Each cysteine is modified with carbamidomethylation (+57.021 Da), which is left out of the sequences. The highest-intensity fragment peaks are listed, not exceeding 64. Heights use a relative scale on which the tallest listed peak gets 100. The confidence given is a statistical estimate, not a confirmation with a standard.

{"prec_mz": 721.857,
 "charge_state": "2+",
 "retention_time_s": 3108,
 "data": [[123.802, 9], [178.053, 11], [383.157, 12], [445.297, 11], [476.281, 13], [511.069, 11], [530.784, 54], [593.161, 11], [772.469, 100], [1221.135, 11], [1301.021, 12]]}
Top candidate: [Gln->pyro-Glu]-QGVDCQPKASTIR 90%
PTMs: cyclisation to pyroglutamate on the N-terminus
Chemical formula: C59H99N19O21S
Monoisotopic mass: 1441.6984 Da
Matched intensity: 70%
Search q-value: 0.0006
Observed mass: 1441.699 Da
Order not fixed by the main ion series: Q1-D4, C5-Q6, P7-A9, S10-R13
Fragment assignments:
- 383.157: b4
- 476.281: y4
- 530.784: y9^2+
- 772.469: y7

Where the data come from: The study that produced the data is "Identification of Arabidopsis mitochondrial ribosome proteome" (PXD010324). This one is from Arabidopsis thaliana. Proteins were cut into peptides with trypsin. The instrument in this experiment was Q Exactive.